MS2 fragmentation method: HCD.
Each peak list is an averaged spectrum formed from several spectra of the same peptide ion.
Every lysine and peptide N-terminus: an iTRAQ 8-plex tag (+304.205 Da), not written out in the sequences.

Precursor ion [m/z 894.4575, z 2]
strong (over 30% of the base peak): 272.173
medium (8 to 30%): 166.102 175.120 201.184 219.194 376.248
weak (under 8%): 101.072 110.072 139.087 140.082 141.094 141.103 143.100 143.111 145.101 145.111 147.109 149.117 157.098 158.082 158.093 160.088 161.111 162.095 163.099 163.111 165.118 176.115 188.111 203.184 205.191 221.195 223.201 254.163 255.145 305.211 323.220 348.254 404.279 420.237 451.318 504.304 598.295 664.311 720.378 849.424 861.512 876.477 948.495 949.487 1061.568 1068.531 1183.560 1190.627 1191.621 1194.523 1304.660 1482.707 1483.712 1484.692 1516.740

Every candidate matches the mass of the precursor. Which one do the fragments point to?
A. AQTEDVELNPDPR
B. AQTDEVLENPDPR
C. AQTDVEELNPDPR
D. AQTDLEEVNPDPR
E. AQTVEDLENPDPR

B, peptide AQTDEVLENPDPR.

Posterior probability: 99%
Fragment annotation:
* 101.072 = imm. Q
* 158.093 = y1-NH3
* 175.120 = y1
* 254.163 = y2-H2O
* 255.145 = y2-NH3
* 272.173 = y2
* 305.211 = whole tag
* 348.254 = a1
* 376.248 = b1
* 504.304 = b2
* 598.295 = y5
* 720.378 = b4
* 849.424 = b5
* 948.495 = b6
* 949.487 = b6 isotope
* 1061.568 = b7
* 1068.531 = y9
* 1183.560 = y10
* 1190.627 = b8
* 1191.621 = b8 isotope
* 1304.660 = b9
* 1516.740 = b11